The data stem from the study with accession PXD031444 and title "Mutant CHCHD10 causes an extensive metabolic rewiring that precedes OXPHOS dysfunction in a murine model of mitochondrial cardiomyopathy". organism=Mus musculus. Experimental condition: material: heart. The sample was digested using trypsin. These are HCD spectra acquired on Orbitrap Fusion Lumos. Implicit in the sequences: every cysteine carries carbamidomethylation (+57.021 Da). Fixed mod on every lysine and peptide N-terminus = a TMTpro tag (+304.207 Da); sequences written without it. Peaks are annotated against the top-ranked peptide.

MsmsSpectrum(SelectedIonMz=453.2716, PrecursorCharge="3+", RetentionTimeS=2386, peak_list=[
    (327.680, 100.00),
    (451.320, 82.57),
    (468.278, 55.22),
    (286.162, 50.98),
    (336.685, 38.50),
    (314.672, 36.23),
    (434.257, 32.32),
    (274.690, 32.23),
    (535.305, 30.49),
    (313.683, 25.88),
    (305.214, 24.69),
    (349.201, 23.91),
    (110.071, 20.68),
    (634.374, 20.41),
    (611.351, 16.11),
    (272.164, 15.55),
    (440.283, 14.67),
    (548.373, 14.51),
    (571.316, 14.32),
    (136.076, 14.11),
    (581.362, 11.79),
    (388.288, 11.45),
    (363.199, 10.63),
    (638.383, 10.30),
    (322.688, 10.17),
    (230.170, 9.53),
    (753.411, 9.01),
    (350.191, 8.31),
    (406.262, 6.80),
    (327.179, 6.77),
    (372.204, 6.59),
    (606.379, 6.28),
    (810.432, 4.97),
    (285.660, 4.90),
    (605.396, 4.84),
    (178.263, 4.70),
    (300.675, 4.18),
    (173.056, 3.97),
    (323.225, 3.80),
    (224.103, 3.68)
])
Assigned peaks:
136.076 → imm. Y
274.690 → y(2)^2
305.214 → intact tag
440.283 → a(1)
451.320 → y(1)
468.278 → b(1)
548.373 → y(2)
581.362 → b(2)
605.396 → y(3)
638.383 → b(3)
753.411 → b(4)
810.432 → b(5)
ID: YLGDGPK - 0.99
Formula: C50[13C]14H102N10[15N]4O17
Theoretical neutral mass: 1356.7898 Da
Precursor error: +2.3 ppm
Bonds covered: 6 of 6
From protein: 26S proteasome regulatory subunit 4 (Psmc1, P62192)
Protein positions: 259-265
Taxon: Mus musculus